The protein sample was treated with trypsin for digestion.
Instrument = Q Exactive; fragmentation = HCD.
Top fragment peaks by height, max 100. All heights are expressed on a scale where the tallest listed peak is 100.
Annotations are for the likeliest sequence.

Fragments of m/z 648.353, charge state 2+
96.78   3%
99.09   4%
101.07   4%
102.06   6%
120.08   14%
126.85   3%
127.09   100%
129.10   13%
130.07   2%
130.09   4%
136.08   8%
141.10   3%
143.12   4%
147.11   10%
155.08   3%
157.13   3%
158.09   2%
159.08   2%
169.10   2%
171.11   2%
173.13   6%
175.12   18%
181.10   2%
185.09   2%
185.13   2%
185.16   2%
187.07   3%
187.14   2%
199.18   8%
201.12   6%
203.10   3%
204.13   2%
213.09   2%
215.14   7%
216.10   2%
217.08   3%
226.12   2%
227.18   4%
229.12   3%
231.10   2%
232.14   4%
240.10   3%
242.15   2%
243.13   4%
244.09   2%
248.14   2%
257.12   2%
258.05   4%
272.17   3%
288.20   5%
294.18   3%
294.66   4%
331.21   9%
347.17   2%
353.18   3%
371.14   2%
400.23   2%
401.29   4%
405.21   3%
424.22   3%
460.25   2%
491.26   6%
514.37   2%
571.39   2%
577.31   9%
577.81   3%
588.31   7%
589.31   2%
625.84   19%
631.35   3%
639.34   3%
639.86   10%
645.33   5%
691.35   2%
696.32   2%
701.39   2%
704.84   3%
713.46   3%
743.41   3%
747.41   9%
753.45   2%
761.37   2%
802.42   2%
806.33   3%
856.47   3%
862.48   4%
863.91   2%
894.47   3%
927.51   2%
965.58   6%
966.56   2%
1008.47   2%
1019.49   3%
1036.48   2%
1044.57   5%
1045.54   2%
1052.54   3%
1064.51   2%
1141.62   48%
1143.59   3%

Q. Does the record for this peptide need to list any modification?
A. Yes (carbamidomethylation on the N-terminus).

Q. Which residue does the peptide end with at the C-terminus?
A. Arginine, written R.

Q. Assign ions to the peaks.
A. 175.12 [y(1) +R] | 288.20 [y(2) +L] | 401.29 [y(3) +L] | 514.37 [y(4) +L] | 713.46 [y(6) +AQ] | 1044.57 [y(9) +SED] | 1141.62 [y(10) +P] | 155.08 [b(1) +[Carbamidomethyl]-P] | 158.09 [y(1)-NH3] | 127.09 [a(1)] | 639.34 [prec-H2O++] | 101.07 [Q immonium] | 102.06 [E immonium]

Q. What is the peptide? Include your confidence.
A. [Carbamidomethyl]-PPSEDAQLLLR
Probability: 90%

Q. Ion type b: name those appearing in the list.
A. b1.

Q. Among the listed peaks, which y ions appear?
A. y1, y2, y3, y4, y6, y9 and y10.